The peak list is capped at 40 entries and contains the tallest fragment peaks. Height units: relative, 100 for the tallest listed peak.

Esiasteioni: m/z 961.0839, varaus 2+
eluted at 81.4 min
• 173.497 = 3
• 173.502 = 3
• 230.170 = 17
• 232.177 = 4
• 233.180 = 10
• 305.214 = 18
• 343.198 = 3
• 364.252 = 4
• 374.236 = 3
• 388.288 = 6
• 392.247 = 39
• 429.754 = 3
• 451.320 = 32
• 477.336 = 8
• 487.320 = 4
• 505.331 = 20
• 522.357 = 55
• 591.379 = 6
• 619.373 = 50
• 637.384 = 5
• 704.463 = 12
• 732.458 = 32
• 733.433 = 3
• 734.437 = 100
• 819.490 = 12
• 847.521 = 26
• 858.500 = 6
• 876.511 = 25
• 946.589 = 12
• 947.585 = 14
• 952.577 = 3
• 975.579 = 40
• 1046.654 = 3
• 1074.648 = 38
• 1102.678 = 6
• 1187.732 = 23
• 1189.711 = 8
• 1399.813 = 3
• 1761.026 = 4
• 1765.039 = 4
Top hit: [TMTpro]-SINISGVVLPDAK[TMTpro] (99%)
Formula: C74[13C]14H151N17[15N]4O25
Monoisotopic mass: 1920.1541 Da
Error: -0.4 ppm
Matched intensity: 91%
Backbone bonds with an ion: 12 of 12
Protein's organism: Rattus norvegicus
Measured neutral mass: 1920.153 Da
What each peak is:
305.214 → tag ion
343.198 → int. SGVV
364.252 → a1
392.247 → b1
451.320 → y1
477.336 → a2
487.320 → b2-H2O
505.331 → b2
522.357 → y2
591.379 → a3
619.373 → b3
637.384 → y3
704.463 → a4
732.458 → b4
734.437 → y4
819.490 → b5
847.521 → y5
858.500 → b6-H2O
876.511 → b6
946.589 → y6
947.585 → a7
952.577 → prec-NH3 2+
975.579 → b7
1046.654 → a8
1074.648 → b8
1102.678 → y8
1187.732 → b9
1189.711 → y9
1399.813 → b11

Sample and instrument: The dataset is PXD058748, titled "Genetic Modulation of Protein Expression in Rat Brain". Organism of origin: Rattus norvegicus. The sample: material: whole brain. Digestion: trypsin. The peptide ions were fragmented by HCD; the mass spectrometer was Orbitrap Fusion.